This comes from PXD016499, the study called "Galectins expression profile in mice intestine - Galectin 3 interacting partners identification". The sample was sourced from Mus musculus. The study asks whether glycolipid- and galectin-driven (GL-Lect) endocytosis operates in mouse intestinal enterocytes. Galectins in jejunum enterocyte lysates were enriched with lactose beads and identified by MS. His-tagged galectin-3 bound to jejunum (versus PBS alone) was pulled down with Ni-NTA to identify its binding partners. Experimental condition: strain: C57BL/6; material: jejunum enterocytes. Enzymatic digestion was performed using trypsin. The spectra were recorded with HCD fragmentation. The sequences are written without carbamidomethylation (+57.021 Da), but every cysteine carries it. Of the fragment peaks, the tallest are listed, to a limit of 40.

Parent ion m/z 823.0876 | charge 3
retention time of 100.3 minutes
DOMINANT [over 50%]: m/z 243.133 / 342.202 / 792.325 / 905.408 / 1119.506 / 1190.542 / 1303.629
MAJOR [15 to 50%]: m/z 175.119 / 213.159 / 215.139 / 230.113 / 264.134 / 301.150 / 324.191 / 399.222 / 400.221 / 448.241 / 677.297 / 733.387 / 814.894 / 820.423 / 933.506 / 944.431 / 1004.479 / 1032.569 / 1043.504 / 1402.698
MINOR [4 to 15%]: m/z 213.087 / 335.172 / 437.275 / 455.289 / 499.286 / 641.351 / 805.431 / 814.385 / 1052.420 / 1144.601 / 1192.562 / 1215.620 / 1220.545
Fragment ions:
y6: 733.387
y7: 820.423
y8: 933.506
y9: 1032.569
b2: 230.113
b3: 301.150
b4: 400.221
b5: 499.286
b9: 944.431
b10: 1043.504
b2-NH3: 213.087
Match: TQAVVDQSDVYTQVLSPFVENK
ID confidence: 0.90
Modified residues: none
Calculated mass: 2466.2278 Da
Error: +5.3 ppm
Explained intensity: 22%
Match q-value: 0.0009
Source protein: Regulator of MON1-CCZ1 complex (Rmc1, Q8VC42)
Location: 451-472
Protein's organism: Mus musculus
Neutral mass: 2466.241 Da